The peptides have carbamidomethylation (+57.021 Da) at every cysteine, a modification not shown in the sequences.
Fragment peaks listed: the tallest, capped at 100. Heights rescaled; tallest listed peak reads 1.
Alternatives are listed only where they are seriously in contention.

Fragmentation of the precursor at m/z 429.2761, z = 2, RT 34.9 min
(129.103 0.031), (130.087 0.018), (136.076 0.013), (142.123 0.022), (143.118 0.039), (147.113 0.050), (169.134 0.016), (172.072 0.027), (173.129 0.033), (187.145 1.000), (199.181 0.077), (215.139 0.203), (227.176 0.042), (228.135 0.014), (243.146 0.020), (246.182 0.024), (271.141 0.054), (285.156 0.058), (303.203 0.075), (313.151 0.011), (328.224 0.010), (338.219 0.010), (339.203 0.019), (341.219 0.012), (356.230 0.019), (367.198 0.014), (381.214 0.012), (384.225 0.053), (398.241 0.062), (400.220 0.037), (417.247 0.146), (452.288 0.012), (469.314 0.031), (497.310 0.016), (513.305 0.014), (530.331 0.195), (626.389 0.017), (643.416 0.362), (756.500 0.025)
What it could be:
1) TLIINGVK (confidence 0.99)
Theoretical neutral mass: 856.5382 Da
Matched intensity: 90%
Species: Sulfurospirillum multivorans
Marked peaks:
187.145	a2
643.416	y6
215.139	b2
530.331	y5
417.247	y4
199.181	LI-CO internal
303.203	y3
398.241	IING internal
285.156	ING internal
271.141	NGV internal
384.225	INGV internal
147.113	y1
227.176	LI internal
400.220	y4-NH3
129.103	y1-H2O
172.072	NG internal
756.500	y7
246.182	y2
130.087	y1-NH3
626.389	y6-NH3
513.305	y5-NH3
228.135	IN internal
341.219	IIN internal
328.224	b3

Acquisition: Organisms in this study: Sulfurospirillum multivorans and Sulfurospirillum cavolei NBRC 109482. Cleaved with trypsin. Measured on Orbitrap Fusion (HCD).